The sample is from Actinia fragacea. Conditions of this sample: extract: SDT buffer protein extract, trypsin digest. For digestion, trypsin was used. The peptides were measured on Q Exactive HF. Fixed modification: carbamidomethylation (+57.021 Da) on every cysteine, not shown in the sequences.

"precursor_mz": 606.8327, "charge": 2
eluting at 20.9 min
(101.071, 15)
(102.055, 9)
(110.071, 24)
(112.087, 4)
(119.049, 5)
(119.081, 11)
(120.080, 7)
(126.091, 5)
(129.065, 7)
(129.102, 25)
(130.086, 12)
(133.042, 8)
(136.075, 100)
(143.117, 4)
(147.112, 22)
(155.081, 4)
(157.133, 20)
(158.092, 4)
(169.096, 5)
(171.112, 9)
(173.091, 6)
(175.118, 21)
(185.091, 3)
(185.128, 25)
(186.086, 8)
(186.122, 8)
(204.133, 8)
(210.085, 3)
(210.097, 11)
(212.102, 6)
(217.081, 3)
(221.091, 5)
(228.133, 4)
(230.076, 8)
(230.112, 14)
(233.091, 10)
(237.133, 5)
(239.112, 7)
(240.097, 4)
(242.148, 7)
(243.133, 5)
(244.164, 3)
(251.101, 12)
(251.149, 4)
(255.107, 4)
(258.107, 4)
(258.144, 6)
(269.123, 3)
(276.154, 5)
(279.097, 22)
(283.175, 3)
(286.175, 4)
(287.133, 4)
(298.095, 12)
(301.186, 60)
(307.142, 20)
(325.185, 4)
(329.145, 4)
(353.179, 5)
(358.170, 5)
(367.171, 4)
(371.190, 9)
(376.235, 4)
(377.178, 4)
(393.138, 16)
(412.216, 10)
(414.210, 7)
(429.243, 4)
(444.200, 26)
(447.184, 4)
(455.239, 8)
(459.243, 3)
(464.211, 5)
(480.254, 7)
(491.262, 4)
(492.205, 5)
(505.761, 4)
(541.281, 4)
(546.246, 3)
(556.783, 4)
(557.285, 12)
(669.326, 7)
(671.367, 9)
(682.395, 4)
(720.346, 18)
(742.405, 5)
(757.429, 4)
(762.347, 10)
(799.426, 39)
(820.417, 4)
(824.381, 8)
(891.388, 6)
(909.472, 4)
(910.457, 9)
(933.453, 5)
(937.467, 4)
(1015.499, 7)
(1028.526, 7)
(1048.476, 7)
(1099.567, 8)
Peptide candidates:
#1 IATQGALEQPGK	confident, 99%
Modifications: none
Elemental formula: C52H89N15O18
Backbone bonds with an ion: 10 of 11
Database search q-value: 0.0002
Protein: Lactadherin-like (LOC116297874, A0A6P8I3H2)
Position in protein: 88-99
Measured neutral mass: 1211.651 Da
Fragment ions: 147.112 y1; 204.133 y2; 301.186 y3; 429.243 y4; 671.367 y6; 742.405 y7; 799.426 y8; 1028.526 y10; 1099.567 y11; 185.128 b2; 286.175 b3; 129.102 y1-H2O; 130.086 y1-NH3; 186.122 y2-H2O; 283.175 y3-H2O; 412.216 y4-NH3; 909.472 y9-H2O; 910.457 y9-NH3; 455.239 y9-H2O²⁺; 505.761 y10-H2O²⁺; 541.281 y11-H2O²⁺; 157.133 a2; 242.148 internal-GAL; 269.123 internal-TQG-H2O; 287.133 internal-TQG; 353.179 internal-LEQ-H2O; 358.170 internal-ATQG; 371.190 internal-LEQ; 101.071 imm Q; 102.055 imm E